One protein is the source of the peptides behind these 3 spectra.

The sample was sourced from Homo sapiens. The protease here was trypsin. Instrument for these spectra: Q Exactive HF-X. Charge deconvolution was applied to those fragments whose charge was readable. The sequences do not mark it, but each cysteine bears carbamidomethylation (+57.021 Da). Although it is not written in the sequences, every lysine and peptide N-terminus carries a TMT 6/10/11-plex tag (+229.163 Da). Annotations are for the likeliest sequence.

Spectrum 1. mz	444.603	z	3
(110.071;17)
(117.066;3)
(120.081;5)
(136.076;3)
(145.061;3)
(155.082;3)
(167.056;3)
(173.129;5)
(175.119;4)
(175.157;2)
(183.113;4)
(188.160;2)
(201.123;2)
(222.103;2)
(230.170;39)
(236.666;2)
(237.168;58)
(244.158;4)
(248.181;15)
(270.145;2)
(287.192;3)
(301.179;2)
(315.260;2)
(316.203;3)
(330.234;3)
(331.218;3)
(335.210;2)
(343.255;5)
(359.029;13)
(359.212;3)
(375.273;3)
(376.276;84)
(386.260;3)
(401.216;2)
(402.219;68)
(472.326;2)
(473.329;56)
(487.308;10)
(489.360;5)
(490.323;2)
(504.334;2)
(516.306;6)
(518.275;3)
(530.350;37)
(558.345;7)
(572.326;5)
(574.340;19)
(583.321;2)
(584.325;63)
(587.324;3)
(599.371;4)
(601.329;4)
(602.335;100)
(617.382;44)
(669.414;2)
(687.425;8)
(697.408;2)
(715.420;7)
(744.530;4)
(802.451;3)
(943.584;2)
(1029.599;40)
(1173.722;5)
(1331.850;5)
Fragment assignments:
m/z 602.335: b4
m/z 376.276: y1
m/z 402.219: b2
m/z 584.325: b4-H2O
m/z 237.168: y2(2+)
m/z 473.329: y2
m/z 617.382: y4
m/z 230.170: cleaved tag
m/z 530.350: y3
m/z 574.340: a4
m/z 487.308: a3
m/z 687.425: a5
m/z 715.420: b5
m/z 173.129: internal IS-CO
m/z 599.371: y4-H2O
m/z 183.113: internal IS-H2O
m/z 145.061: internal SG
m/z 155.082: internal GP
m/z 117.066: internal SG-CO
m/z 287.192: b1
m/z 802.451: b6
m/z 697.408: b5-H2O
m/z 201.123: internal IS
Leading candidate: GDISISGPK
Match confidence: 0.99
Next best: none

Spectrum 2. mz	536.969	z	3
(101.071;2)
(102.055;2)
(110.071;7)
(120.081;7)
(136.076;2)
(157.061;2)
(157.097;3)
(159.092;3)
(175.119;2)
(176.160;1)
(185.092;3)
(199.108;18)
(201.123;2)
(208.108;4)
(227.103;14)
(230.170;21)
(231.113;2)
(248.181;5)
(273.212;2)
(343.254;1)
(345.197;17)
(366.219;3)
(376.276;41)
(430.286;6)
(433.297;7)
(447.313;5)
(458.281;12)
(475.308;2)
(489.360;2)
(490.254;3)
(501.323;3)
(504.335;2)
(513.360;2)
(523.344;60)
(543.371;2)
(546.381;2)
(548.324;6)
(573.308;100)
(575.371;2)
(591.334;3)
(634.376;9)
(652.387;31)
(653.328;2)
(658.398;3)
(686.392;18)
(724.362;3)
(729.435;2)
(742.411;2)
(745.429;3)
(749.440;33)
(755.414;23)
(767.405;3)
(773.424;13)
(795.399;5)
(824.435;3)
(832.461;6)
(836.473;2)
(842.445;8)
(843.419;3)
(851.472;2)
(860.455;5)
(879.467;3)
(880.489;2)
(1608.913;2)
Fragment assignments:
m/z 573.308: b3
m/z 523.344: y2
m/z 376.276: y1
m/z 749.440: y4
m/z 652.387: y3
m/z 755.414: b5-H2O
m/z 230.170: cleaved tag
m/z 686.392: b4
m/z 199.108: internal PE-CO
m/z 345.197: b1
m/z 227.103: internal PE
m/z 773.424: b5
m/z 458.281: b2
m/z 634.376: y3-H2O
m/z 842.445: b6-H2O
m/z 120.081: immonium F
m/z 430.286: a2
m/z 832.461: a6
m/z 860.455: b6
m/z 745.429: a5
m/z 185.092: internal SP
m/z 366.219: y4-H2O(2+)
m/z 658.398: a4
m/z 157.097: internal SP-CO
m/z 836.473: y5
m/z 102.055: immonium E
m/z 201.123: internal IS
Leading candidate: DIDISSPEFK
Match confidence: 0.99
Next best: none

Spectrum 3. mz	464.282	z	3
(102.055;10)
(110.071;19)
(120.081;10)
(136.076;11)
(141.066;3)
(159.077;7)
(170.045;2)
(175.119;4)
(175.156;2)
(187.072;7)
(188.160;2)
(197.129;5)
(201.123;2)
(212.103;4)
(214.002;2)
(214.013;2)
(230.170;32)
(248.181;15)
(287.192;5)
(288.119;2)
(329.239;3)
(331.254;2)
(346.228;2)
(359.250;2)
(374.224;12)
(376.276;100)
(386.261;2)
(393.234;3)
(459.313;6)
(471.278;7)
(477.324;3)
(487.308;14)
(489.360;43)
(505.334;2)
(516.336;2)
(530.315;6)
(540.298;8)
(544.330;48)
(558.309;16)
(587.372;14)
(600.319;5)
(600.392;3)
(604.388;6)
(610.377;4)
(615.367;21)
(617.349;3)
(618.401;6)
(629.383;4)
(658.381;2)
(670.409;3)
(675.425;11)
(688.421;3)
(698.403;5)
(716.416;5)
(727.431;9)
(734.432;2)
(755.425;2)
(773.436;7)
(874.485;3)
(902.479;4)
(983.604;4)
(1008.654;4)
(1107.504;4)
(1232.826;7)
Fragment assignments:
m/z 376.276: y1
m/z 544.330: b4
m/z 489.360: y2
m/z 230.170: cleaved tag
m/z 615.367: b5
m/z 587.372: a5
m/z 487.308: b3
m/z 374.224: b2
m/z 675.425: y4
m/z 102.055: immonium E
m/z 159.077: internal TG
m/z 773.436: b7
m/z 187.072: internal GE
m/z 459.313: a3
m/z 618.401: y3
m/z 716.416: b6
m/z 287.192: b1
m/z 698.403: b6-H2O
m/z 902.479: b8
m/z 874.485: a8
m/z 600.392: y3-H2O
m/z 141.066: internal TG-H2O
m/z 688.421: a6
m/z 201.123: internal SL
m/z 288.119: internal TGE
m/z 755.425: b7-H2O
m/z 516.336: a4
m/z 346.228: a2
m/z 359.250: y1-NH3
Leading candidate: GSLGATGEIK
Match confidence: 0.99
Next best: none

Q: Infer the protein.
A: Neuroblast differentiation-associated protein AHNAK (AHNAK, Q09666).